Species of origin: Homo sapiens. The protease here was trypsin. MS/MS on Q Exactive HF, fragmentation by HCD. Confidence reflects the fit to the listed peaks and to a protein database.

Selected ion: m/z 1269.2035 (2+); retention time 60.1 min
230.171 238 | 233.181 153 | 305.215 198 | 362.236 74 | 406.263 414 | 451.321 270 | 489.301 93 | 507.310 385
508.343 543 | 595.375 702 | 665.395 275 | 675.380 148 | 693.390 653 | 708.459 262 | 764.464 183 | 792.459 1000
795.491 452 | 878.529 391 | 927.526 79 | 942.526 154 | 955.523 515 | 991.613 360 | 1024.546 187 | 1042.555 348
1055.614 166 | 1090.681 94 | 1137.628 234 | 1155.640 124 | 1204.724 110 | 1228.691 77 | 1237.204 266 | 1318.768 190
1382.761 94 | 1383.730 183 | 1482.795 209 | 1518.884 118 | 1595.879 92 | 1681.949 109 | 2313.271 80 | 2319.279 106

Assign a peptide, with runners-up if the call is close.
(tmtpro)-TTWVYSINNVLM(ox)SLSGK(tmtpro)
Posterior probability: 99%
Other possibilities: none

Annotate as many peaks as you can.
305.215 is intact tag | 406.263 is b1 | 451.321 is y1 | 489.301 is b2-H2O | 507.310 is b2 | 508.343 is y2 | 595.375 is y3 | 665.395 is a3 | 675.380 is b3-H2O | 693.390 is b3 | 708.459 is y4 | 764.464 is a4 | 792.459 is b4 | 795.491 is y5 | 878.529 is y6-CH4SO | 927.526 is a5 | 942.526 is y6 | 955.523 is b5 | 991.613 is y7-CH4SO | 1024.546 is b6-H2O | 1042.555 is b6 | 1055.614 is y7 | 1090.681 is y8-CH4SO | 1137.628 is b7-H2O | 1155.640 is b7 | 1204.724 is y9-CH4SO | 1237.204 is parent-CH4SO 2+ | 1318.768 is y10-CH4SO | 1382.761 is y10 | 1383.730 is b9 | 1482.795 is b10 | 1518.884 is y12-CH4SO | 1595.879 is b11 | 1681.949 is y13-CH4SO

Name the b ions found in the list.
b1, b2, b3, b4, b5, b6, b7, b9, b10 and b11.

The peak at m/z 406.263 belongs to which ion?
The ion b1 gives the peak at m/z 406.263; it corresponds to the first residue (T), charge 1+.

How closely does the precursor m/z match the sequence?
The m/z should be 1269.2001 in theory, so the error is +2.7 ppm.

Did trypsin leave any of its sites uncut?
None present.